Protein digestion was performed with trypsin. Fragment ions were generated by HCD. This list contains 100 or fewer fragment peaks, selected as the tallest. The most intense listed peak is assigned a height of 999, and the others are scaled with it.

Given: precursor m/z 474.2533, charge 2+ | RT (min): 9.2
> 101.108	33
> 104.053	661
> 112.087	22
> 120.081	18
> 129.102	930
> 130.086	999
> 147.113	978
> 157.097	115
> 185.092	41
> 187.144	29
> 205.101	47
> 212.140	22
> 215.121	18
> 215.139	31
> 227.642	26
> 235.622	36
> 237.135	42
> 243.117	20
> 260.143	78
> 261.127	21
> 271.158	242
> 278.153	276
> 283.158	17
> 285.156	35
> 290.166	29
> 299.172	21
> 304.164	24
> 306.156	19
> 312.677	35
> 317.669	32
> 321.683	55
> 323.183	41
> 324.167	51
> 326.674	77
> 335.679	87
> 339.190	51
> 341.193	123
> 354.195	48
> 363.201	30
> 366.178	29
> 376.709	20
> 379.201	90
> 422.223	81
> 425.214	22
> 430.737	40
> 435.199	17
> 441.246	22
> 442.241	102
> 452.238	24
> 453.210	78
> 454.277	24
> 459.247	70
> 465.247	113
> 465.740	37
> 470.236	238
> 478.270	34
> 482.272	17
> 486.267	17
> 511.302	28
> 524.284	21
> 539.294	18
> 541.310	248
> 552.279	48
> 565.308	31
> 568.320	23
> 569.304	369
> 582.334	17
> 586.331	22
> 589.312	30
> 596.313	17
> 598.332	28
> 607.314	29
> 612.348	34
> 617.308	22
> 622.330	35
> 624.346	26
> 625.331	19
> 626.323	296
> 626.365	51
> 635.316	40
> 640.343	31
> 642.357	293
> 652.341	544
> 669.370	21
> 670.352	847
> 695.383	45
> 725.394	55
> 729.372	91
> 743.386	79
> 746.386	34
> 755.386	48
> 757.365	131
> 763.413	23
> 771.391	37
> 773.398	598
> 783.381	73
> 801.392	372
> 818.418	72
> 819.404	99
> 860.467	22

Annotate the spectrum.
147.113: y1+, 278.153: y2+, 379.201: y3+, 478.270: y4+, 607.314: y5+, 763.413: y6+, 860.467: y7+, 430.737: y7++, 185.092: b2+, 341.193: b3+, 470.236: b4+, 235.622: b4++, 569.304: b5+, 285.156: b5++, 670.352: b6+, 335.679: b6++, 801.392: b7+, 129.102: y1-H2O+, 130.086: y1-NH3+, 260.143: y2-H2O+, 261.127: y2-NH3+, 746.386: y6-NH3+, 422.223: y7-NH3++, 323.183: b3-H2O+, 324.167: b3-NH3+, 453.210: b4-NH3+, 552.279: b5-NH3+, 652.341: b6-H2O+, 326.674: b6-H2O++, 783.381: b7-H2O+, 157.097: a2+, 442.241: a4+, 541.310: a5+, 642.357: a6+, 773.398: a7+, 465.247: prec-H2O++, 465.740: prec-NH3++, 482.272: int. PREV, 486.267: int. REVT, 101.108: Imm-K, 104.053: Imm-M, 112.087: Imm-R-NH3

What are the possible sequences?
SPREVTMK (confident, 99%)

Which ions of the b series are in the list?
b2, b3, b4, b5, b6 and b7.

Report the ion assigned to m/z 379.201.
That's y3+ at m/z 379.201, in other words the last 3 residues (TMK), charge 1+.

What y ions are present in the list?
y1, y2, y3, y4, y5, y6 and y7.